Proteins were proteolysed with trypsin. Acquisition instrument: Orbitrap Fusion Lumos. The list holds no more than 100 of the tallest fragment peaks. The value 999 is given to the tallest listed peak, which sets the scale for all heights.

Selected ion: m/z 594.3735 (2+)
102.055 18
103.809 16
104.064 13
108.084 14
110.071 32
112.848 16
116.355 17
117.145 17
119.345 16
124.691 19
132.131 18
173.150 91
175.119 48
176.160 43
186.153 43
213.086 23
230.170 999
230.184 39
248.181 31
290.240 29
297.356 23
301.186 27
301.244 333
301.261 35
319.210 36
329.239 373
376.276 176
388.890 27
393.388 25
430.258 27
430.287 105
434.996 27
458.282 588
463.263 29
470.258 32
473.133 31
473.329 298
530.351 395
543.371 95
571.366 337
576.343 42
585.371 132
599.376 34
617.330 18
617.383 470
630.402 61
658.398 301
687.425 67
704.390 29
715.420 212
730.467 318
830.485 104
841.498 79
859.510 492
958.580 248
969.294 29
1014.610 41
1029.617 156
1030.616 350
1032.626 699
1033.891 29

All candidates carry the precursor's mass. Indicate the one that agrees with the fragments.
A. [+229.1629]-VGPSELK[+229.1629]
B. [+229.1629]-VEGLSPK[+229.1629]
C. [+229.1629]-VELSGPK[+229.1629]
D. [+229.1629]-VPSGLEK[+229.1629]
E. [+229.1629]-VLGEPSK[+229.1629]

C - [+229.1629]-VELSGPK[+229.1629]. Number of matched b and y ions: 4 for A, 8 for B, 12 for C, 4 for D and 4 for E.

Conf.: very high, 99%
Peak annotations:
230.170 cleaved tag
458.282 b2
859.510 y6
617.383 y4
530.351 y3
329.239 b1
571.366 b3
301.244 a1
730.467 y5
658.398 b4
473.329 y2
715.420 b5
376.276 y1
585.371 precursor-H2O^2
430.287 a2
543.371 a3
841.498 y6-H2O
687.425 a5
630.402 a4
599.376 y4-H2O
430.258 y6^2
102.055 Imm-E